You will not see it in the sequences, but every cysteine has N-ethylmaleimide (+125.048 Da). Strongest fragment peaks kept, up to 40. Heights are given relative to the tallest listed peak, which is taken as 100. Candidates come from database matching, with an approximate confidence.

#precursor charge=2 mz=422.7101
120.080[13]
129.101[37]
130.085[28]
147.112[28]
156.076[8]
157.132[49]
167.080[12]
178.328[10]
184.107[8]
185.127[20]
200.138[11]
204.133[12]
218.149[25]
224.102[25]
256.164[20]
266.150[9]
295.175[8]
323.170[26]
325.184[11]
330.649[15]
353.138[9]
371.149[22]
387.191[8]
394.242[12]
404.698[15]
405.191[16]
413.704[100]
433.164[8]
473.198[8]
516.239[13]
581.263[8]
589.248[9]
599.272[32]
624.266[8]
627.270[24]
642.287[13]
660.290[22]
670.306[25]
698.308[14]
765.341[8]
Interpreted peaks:
147.112: y1
218.149: y2
371.149: y3
589.248: y5
660.290: y6
330.649: y6 2+
387.191: y7 2+
185.127: b2
256.164: b3
627.270: b6
698.308: b7
129.101: y1-H2O
130.085: y1-NH3
200.138: y2-H2O
353.138: y3-H2O
642.287: y6-H2O
157.132: a2
599.272: a6
670.306: a7
413.704: parent-H2O 2+
120.080: immonium F
Proposed sequence: AIAAFEAK and an aluminium ion in place of three protons (+23.958 Da), position not fixed by the fragments (prob. 90%)
Precursor neutral mass: 843.406 Da

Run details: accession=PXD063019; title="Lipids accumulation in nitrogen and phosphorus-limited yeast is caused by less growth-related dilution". Organisms in this study: Yarrowia lipolytica and Rhodotorula toruloides. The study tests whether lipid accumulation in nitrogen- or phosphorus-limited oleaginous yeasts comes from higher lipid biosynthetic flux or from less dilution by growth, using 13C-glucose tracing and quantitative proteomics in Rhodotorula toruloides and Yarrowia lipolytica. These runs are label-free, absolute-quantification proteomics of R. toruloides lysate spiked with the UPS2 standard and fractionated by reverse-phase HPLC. Sample details: strain: IFO0880; material: cells; method: label-free data-dependent acquisition, Orbitrap Fusion Lumos. Enzyme used for proteolysis: trypsin. The experiment used HCD for fragmentation.